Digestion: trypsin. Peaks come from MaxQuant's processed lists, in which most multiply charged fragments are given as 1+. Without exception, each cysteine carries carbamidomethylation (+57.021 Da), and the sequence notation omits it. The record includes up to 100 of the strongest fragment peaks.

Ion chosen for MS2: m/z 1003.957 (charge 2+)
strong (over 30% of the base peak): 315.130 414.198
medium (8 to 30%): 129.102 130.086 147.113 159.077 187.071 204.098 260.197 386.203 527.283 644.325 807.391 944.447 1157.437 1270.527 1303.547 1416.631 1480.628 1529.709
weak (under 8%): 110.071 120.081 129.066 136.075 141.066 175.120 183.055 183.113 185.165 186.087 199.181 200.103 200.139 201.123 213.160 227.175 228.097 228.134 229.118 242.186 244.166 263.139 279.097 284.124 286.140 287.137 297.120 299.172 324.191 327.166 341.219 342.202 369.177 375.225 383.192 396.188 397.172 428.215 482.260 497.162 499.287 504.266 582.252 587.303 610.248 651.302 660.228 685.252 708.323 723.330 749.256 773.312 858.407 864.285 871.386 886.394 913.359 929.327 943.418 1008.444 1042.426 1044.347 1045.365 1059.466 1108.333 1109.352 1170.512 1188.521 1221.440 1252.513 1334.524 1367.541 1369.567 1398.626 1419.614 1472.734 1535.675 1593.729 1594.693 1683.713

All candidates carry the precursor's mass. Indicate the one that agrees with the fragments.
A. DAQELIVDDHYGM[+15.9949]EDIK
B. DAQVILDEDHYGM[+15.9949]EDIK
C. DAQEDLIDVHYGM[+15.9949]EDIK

B, that is, DAQVILDEDHYGM[+15.9949]EDIK. Matching b and y ions: 10 for A, 15 for B and 10 for C.

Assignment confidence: 99%
Peak labels:
  110.071 immonium H
  129.102 y_1-H2O
  130.086 y_1-NH3
  136.075 immonium Y
  147.113 y_1
  159.077 a_2
  185.165 internal-VI-CO
  187.071 b_2
  199.181 internal-IL-CO
  200.103 internal-AQ
  200.139 internal-QV-CO
  201.123 internal-LD-CO
  213.160 internal-VI
  227.175 internal-IL
  228.134 internal-QV
  229.118 internal-LD
  242.186 y_2-H2O
  260.197 y_2
  287.137 a_3
  297.120 b_3-H2O
  299.172 internal-AQV
  315.130 b_3
  341.219 internal-QVI
  342.202 internal-ILD
  375.225 y_3
  386.203 a_4
  396.188 b_4-H2O
  397.172 b_4-NH3
  414.198 b_4
  497.162 internal-DEDH
  499.287 a_5
  504.266 y_4
  527.283 b_5
  587.303 y_5-CH4SO
  644.325 y_6-CH4SO
  651.302 y_5
  708.323 y_6
  807.391 y_7-CH4SO
  871.386 y_7
  944.447 y_8-CH4SO
  1008.444 y_8
  1188.521 y_10-CH4SO
  1252.513 y_10
  1303.547 y_11-CH4SO
  1367.541 y_11
  1416.631 y_12-CH4SO
  1480.628 y_12
  1529.709 y_13-CH4SO
  1683.713 b_15-CH4SO